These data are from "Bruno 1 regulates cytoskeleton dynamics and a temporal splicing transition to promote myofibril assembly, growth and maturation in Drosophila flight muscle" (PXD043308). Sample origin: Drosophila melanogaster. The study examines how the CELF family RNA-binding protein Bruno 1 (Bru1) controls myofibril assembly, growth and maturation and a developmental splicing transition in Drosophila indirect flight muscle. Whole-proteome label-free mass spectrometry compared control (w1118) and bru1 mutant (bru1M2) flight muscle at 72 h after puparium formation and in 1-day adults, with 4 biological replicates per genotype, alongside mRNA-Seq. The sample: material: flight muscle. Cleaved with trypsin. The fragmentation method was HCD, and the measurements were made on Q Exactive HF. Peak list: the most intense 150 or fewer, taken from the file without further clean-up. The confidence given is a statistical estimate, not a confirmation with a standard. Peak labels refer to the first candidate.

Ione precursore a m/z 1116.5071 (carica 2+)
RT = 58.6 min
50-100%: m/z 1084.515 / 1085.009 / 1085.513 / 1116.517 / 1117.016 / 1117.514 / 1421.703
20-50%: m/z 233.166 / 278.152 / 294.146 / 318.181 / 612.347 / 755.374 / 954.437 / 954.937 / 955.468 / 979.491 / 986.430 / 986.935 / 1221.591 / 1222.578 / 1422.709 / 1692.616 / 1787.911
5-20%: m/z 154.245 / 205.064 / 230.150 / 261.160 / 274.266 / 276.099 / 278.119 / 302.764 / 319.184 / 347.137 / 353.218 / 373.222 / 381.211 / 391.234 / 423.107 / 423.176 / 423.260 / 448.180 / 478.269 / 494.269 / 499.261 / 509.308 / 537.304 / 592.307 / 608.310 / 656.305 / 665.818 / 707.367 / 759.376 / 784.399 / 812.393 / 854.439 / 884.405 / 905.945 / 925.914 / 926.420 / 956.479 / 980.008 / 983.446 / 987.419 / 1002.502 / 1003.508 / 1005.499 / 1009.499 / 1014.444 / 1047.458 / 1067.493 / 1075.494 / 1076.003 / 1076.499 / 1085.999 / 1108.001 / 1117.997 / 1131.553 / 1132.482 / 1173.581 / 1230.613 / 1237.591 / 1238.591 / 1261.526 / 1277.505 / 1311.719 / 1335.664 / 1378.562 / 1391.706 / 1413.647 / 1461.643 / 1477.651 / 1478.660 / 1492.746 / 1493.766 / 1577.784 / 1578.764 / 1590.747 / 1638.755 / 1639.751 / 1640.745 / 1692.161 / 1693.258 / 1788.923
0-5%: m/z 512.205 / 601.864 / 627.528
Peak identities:
1084.515	y9
1085.513	y9 isotope
278.152	y2
1221.591	y10
318.181	b3
233.166	a2
954.937	y17-CH4SO++ isotope
755.374	y6
954.437	y17-CH4SO++
986.935	y17++ isotope
986.430	y17++
261.160	b2
1391.706	y12
592.307	y5
1638.755	y14
1277.505	b11
1108.001	precursor-NH3++
1477.651	b13
854.439	y7
391.234	y3
478.269	y4
884.405	y15++
1378.562	b12
1639.751	y14 isotope
1640.745	y14 2nd isotope
1413.647	b13-CH4SO
1067.493	y9-NH3
319.184	b3 isotope
Matches:
* FLGM[+15.9949]ESC[+57.0215]GIHETVYNSIMK	almost certain, 99%
Modifications: oxidation on M4 and carbamidomethylation on C7 | Chemical formula: C96H150N24O31S3 | Calculated mass: 2231.0061 Da | Precursor mass error: -2.9 ppm | Observed mass: 2231.000 Da | Cleavage: one end was not made by the enzyme | Order not fixed by the main ion series: F1-L2, S6-C7, G8-I9, M18-K19